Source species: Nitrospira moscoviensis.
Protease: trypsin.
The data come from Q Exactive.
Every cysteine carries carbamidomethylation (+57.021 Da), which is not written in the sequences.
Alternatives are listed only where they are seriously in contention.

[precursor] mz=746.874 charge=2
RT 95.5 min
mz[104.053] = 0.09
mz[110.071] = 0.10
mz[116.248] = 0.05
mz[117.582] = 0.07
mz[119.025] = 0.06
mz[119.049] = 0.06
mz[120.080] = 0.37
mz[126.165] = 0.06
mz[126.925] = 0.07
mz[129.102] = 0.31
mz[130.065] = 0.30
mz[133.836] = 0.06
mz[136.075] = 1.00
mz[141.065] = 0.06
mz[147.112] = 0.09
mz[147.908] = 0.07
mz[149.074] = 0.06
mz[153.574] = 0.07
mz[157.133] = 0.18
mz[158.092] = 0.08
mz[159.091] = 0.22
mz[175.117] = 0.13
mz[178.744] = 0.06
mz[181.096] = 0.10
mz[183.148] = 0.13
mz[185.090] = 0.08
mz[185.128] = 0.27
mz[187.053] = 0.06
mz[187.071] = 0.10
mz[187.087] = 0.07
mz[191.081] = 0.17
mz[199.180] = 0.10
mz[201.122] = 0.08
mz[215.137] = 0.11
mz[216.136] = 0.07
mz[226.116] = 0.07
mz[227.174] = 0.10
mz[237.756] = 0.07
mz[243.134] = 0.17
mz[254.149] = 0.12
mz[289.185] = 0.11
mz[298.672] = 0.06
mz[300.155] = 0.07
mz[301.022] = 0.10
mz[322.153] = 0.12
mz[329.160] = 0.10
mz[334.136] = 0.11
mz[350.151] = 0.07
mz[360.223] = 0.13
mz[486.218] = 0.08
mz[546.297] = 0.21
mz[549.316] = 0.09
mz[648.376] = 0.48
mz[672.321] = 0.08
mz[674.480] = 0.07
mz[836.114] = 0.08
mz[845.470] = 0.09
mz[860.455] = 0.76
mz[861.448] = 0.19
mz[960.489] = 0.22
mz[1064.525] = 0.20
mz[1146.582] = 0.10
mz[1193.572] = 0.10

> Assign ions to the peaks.
120.080 -> immonium F, 158.092 -> y1-17, 175.117 -> y1, 187.071 -> b2, 300.155 -> b3, 334.136 -> int(EGF), 486.218 -> b5, 549.316 -> y5, 648.376 -> y6, 860.455 -> y8, 1064.525 -> y10, 1193.572 -> y11

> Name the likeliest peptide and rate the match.
ADIEGFPDVGGLFR
Reliability: very strong, 99%
Looks chimeric with: LAYWDSLVWAAAK, 2+, precursor 747.39. Ions: 147.112 -> y1, 185.128 -> b2, 289.185 -> y3, 360.223 -> y4, 546.297 -> y5, 1146.582 -> y10